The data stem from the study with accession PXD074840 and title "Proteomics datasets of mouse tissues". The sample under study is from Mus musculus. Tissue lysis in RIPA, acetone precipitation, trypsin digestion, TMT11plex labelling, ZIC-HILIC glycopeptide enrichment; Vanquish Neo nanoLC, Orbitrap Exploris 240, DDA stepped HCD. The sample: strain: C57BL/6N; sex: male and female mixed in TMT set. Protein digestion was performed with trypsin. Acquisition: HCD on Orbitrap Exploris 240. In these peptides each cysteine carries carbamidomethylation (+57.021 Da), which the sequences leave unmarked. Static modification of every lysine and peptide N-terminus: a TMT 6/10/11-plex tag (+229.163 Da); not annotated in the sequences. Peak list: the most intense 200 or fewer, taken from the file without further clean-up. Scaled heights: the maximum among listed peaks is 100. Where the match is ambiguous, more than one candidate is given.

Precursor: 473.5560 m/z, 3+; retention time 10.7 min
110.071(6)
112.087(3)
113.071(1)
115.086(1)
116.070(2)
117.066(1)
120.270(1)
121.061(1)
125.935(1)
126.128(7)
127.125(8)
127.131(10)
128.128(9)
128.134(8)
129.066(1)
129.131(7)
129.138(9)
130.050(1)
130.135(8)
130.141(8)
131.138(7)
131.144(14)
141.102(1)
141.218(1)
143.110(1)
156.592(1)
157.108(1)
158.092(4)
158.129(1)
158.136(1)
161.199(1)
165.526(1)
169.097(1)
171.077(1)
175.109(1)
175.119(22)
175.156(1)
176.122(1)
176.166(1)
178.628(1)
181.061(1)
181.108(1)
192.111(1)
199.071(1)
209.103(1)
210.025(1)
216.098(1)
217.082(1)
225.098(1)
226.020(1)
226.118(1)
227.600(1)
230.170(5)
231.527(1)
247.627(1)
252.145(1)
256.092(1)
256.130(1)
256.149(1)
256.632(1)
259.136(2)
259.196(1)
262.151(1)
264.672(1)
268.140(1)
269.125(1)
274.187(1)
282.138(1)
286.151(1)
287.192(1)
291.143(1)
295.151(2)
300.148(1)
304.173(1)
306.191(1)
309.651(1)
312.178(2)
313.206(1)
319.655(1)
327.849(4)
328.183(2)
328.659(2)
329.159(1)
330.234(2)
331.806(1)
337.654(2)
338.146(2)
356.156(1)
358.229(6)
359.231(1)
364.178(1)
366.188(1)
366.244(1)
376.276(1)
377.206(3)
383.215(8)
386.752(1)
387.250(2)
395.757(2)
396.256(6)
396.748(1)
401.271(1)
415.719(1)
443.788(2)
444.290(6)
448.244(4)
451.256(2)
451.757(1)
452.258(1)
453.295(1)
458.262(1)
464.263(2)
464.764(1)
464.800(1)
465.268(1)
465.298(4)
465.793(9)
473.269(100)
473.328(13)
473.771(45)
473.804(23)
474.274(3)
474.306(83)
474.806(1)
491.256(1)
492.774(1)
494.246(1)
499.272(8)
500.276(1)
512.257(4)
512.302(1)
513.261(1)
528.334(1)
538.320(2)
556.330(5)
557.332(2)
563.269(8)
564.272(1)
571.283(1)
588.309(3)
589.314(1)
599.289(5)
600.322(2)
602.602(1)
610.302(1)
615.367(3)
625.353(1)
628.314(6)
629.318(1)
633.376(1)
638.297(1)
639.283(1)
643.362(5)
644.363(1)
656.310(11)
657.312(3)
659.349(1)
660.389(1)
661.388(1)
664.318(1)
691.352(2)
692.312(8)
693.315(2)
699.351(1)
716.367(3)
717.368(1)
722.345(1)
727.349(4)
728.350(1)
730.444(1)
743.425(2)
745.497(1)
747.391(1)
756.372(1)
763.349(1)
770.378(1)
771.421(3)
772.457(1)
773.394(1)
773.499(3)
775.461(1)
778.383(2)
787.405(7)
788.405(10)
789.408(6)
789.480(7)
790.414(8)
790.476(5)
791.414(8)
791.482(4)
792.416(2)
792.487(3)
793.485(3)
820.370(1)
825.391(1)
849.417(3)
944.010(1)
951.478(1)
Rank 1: M[Oxidation]ADEAGSEAHR
Assignment confidence: very high
Mods: oxidation on M1
Elemental formula: C53[13C]4H92N17[15N]O22S
Mass error: +0.2 ppm
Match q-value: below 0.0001
Protein match: Fibrinogen alpha chain (Fga, E9PV24)
Position in protein: 525-535
Taxon: Mus musculus
Precursor neutral mass: 1417.646 Da
Residues the ladder does not order: none
Ion assignments: y1 +R (175.12) | y2 +H (312.18) | y2++ (156.59) | y3 +A (383.22) | y3++ (192.11) | y4 +E (512.26) | y5 +S (599.29) | y5++ (300.15) | y6 +G (656.31) | y6++ (328.66) | y7 +A (727.35) | y7++ (364.18) | b1 +M[Oxidation] (377.21) | b2 +A (448.24) | b3 +D (563.27) | b4 +E (692.31) | b5 +A (763.35) | b6 +G (820.37) | y1-H2O (157.11) | y1-NH3 (158.09) | y2-NH3 (295.15) | y3-NH3 (366.19) | y4-H2O (494.25) | y4-H2O++ (247.63) | y5-H2O++ (291.14) | y6-H2O (638.30) | y6-NH3 (639.28) | y6-H2O++ (319.66) | b3-CH4SO (499.27) | b4-CH4SO (628.31) | b5-CH4SO (699.35) | b6-CH4SO (756.37) | a4 (664.32) | int. AGS (216.10) | int. EAH (338.15) | H immonium (110.07) | R-NH3 immonium (112.09) | cleaved tag (230.17) | reporter ion (126.13) | reporter ion (127.13) | reporter ion (127.13) | reporter ion (128.13) | reporter ion (128.13) | reporter ion (129.13) | reporter ion (129.14) | reporter ion (130.14) | reporter ion (130.14) | reporter ion (131.14) | reporter ion (131.14) | y1 isotope (176.12) | y6++ isotope (329.16) | b3-CH4SO isotope (500.28) | y4 isotope (513.26) | b3 isotope (564.27) | b4-CH4SO isotope (629.32) | y6 isotope (657.31) | b4 isotope (693.32) | y7 isotope (728.35)